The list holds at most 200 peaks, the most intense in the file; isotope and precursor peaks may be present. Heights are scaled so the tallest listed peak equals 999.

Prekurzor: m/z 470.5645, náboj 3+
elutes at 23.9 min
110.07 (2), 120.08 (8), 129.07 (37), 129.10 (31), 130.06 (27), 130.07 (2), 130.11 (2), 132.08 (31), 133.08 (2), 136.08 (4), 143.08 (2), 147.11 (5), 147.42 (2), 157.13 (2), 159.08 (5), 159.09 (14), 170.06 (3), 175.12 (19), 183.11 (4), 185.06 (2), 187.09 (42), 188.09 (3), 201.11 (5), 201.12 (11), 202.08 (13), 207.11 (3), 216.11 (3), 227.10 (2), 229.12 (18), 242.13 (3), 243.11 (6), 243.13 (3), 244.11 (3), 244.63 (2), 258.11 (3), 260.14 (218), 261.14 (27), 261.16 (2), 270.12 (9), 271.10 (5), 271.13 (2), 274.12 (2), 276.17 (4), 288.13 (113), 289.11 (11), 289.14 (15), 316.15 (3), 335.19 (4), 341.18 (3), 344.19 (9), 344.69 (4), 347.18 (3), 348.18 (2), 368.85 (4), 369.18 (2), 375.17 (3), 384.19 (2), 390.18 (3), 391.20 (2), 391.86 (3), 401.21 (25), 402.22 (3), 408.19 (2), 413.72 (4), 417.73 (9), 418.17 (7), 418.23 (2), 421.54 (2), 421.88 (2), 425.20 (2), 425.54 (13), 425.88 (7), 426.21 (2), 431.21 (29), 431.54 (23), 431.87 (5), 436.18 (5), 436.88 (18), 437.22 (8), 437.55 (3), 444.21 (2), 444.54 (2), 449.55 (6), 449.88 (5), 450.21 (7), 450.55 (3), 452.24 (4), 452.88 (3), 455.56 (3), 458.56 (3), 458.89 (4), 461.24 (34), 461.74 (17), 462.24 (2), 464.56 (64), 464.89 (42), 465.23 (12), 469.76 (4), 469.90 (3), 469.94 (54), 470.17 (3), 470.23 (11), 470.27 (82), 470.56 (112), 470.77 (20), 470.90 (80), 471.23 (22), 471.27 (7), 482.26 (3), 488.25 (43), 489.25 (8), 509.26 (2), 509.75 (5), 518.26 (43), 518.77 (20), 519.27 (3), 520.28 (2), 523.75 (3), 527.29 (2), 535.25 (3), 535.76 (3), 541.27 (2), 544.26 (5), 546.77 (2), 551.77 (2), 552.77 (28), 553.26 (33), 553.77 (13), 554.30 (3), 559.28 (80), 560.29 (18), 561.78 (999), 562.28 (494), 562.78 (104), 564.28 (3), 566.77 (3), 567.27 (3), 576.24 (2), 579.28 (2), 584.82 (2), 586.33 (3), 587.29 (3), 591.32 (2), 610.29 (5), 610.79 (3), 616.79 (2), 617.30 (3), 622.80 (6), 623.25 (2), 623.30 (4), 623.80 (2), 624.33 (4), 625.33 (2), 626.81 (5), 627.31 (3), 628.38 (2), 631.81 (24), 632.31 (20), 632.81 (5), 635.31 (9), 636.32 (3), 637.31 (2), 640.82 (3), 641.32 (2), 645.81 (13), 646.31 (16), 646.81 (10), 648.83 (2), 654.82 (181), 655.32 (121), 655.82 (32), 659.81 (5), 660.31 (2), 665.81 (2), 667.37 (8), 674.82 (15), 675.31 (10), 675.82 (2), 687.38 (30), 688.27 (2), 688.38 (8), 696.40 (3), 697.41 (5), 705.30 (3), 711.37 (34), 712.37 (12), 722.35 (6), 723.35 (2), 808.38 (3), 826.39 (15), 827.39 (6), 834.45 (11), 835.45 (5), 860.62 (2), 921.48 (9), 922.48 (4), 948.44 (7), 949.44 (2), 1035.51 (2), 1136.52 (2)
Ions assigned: 175.12: y(1); 401.21: y(3); 201.11: y(3)++; 488.25: y(4); 244.63: y(4)++; 559.28: y(5); 687.38: y(6); 344.19: y(6)++; 834.45: y(7); 417.73: y(7)++; 921.48: y(8); 461.24: y(8)++; 1035.51: y(9); 518.26: y(9)++; 561.78: y(10)++; 654.82: y(11)++; 436.88: y(11)+++; 288.13: b(2); 375.17: b(3); 576.24: b(5); 384.19: y(3)-NH3; 470.23: y(4)-H2O; 541.27: y(5)-H2O; 452.24: y(8)-H2O++; 509.26: y(9)-H2O++; 509.75: y(9)-NH3++; 552.77: y(10)-H2O++; 553.26: y(10)-NH3++; 645.81: y(11)-H2O++; 646.31: y(11)-NH3++; 270.12: b(2)-H2O; 705.30: b(6)-H2O; 260.14: a(2); 464.56: prec-H2O+++; 470.56: prec+++; 159.08: AS internal; 202.08: SN internal; 227.10: PE internal; 271.10: SNS-H2O internal; 274.12: WS internal; 276.17: FK internal; 289.11: SNS internal; 436.18: SNSF internal; 120.08: imm F; 159.09: imm W; 261.14: a(2) M+1; 271.13: b(2)-H2O M+1; 289.14: b(2) M+1; 344.69: y(6)++ M+1; 402.22: y(3) M+1; 418.23: y(7)++ M+1; 437.22: y(11)+++ M+1; 437.55: y(11)+++ M+2; 461.74: y(8)++ M+1; 462.24: y(8)++ M+2; 464.89: prec-H2O+++ M+1; 465.23: prec-H2O+++ M+2; 470.90: prec+++ M+1; 489.25: y(4) M+1; 518.77: y(9)++ M+1; 519.27: y(9)++ M+2; 553.77: y(10)-NH3++ M+1; 560.29: y(5) M+1; 562.28: y(10)++ M+1; 562.78: y(10)++ M+2; 646.81: y(11)-NH3++ M+1; 655.32: y(11)++ M+1; 655.82: y(11)++ M+2; 688.38: y(6) M+1; 835.45: y(7) M+1; 922.48: y(8) M+1
Proposed peptide: TWSNSFKASPER, 0.99
PTMs: none
Molecular formula: C62H92N18O20
Precursor mass error: -1.3 ppm
Intensity explained: 78%
Order not fixed by the main ion series: P10-E11

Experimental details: Recorded for this sample: run type: standard. Fragmentation was carried out by HCD. No biological sample was used; the peptides were synthesised.